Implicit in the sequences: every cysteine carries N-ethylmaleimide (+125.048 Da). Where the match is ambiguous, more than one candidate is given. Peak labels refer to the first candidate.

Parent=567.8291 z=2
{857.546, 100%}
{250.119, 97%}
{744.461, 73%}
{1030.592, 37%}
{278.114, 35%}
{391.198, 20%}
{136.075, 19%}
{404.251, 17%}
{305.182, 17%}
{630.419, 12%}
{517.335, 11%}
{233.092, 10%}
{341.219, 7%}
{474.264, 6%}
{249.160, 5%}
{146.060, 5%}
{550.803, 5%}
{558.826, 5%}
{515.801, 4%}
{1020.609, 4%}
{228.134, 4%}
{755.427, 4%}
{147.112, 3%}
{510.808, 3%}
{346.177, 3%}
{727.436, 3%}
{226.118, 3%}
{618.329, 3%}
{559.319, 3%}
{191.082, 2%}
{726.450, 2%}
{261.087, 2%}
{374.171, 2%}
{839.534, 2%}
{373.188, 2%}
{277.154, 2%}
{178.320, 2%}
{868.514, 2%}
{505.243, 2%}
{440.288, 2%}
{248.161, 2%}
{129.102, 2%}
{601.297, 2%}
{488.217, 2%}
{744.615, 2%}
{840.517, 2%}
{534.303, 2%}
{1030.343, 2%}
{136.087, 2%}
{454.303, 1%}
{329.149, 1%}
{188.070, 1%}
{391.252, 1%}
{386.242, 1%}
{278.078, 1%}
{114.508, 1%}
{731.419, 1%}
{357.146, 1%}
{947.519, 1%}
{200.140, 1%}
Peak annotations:
129.102	y1-H2O
136.075	Imm-Y
147.112	y1
200.140	internal IN-CO
228.134	internal IN
248.161	y2
249.160	internal YI-CO
250.119	a2
261.087	b2-NH3
277.154	internal YI
278.114	b2
305.182	y3
341.219	internal INL
373.188	b3-H2O
374.171	b3-NH3
386.242	y4-H2O
391.198	b3
404.251	y4
440.288	internal NLIV
454.303	internal INLI
488.217	b4-NH3
505.243	b4
510.808	y9^2
517.335	y5
558.826	prec-H2O^2
559.319	prec-NH3^2
601.297	b5-NH3
618.329	b5
630.419	y6
726.450	y7-H2O
727.436	y7-NH3
744.461	y7
839.534	y8-H2O
840.517	y8-NH3
857.546	y8
1020.609	y9
Peptide candidates:
1. NYINLIVGTK - secure, 99%
Chemical formula: C52H87N13O15 | Calculated mass: 1133.6445 Da | Precursor mass error: -0.7 ppm | Explained intensity: 83% | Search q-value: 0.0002 | Precursor neutral mass: 1133.644 Da | Stretches of unproven order: none

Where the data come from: The study covers Yarrowia lipolytica and Rhodotorula toruloides. Recorded for this sample: strain: IFO0880; material: cells; method: label-free data-dependent acquisition, Orbitrap Fusion Lumos. The proteins were cleaved with trypsin. MS/MS fragmentation: HCD.